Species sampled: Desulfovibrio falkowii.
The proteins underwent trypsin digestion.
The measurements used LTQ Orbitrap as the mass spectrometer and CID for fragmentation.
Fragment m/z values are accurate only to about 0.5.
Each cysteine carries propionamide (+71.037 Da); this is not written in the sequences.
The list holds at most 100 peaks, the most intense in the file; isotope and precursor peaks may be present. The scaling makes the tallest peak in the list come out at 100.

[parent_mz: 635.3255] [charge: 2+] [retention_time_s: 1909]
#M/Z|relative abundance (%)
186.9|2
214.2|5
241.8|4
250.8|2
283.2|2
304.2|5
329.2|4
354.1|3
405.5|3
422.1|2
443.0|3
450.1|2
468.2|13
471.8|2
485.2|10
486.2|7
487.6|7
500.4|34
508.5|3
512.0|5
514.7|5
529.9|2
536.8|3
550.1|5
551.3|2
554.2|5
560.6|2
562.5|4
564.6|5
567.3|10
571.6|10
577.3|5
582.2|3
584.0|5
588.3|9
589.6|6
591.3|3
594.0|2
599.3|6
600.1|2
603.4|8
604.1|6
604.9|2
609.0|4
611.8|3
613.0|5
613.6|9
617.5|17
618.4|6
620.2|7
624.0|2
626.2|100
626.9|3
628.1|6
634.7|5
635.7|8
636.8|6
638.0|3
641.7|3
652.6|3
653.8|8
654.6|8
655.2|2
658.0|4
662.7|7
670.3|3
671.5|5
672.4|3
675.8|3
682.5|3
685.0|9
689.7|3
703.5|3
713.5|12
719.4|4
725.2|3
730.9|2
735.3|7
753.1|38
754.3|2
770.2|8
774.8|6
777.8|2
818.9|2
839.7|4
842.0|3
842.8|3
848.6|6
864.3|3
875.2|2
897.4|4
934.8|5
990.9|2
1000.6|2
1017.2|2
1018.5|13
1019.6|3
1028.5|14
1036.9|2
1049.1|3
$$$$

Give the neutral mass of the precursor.
Computed: 1268.636 Da. Method: (m/z − 1.00728) × 2.

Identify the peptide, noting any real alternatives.
QLEGENVPVER
Estimated confidence: firm, 99%

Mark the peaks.
214.2: a2, 304.2: y2, 500.4: y4, 571.6: y10++, 626.2: p-H2O++, 671.5: b6, 713.5: y6, 1028.5: y9

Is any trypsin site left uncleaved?
No.

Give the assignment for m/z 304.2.
Peak m/z 304.2 -> y2: the last 2 residues (ER), charge 1+.

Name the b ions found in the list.
b6.